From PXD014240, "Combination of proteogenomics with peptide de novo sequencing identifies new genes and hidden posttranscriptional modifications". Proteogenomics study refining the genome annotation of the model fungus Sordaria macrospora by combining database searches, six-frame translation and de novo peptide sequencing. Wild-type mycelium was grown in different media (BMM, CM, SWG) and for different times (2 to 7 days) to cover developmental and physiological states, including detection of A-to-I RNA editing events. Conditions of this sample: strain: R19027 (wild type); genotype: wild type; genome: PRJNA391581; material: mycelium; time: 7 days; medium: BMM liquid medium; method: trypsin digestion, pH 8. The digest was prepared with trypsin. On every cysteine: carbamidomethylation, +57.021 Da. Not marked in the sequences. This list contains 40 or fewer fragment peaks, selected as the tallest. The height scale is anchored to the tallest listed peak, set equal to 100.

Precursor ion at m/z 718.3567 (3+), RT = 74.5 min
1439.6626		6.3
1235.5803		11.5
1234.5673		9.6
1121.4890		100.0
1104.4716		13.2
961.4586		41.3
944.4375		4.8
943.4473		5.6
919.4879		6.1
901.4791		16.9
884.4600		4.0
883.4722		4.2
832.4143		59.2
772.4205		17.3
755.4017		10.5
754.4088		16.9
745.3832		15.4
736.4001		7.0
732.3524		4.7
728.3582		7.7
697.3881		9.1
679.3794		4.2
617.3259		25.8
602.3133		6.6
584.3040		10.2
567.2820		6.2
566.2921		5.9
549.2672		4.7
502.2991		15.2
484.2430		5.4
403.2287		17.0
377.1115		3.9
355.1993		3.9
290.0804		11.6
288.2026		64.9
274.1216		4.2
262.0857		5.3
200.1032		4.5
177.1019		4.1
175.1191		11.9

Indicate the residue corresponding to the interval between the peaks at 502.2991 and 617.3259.
Peak-to-peak difference 115.0268; matches aspartate (D), residue mass 115.0269.

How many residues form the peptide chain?
It contains 19 residues.

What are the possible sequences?
QASLTTIGFICESQDVDLR (almost certain)

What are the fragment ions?
175.1191: y1, 200.1032: b2, 262.0857: int. CE-CO, 274.1216: int. IC, 288.2026: y2, 290.0804: int. CE, 377.1115: int. CES, 403.2287: y3, 484.2430: b5-NH3, 502.2991: y4, 584.3040: b6-H2O, 602.3133: b6, 617.3259: y5, 697.3881: b7-H2O, 728.3582: y6-NH3, 745.3832: y6, 754.4088: b8-H2O, 772.4205: b8, 832.4143: y7, 901.4791: b9-H2O, 919.4879: b9, 943.4473: y8-H2O, 944.4375: y8-NH3, 961.4586: y8, 1104.4716: y9-NH3, 1121.4890: y9, 1234.5673: y10, 1235.5803: y10 isotope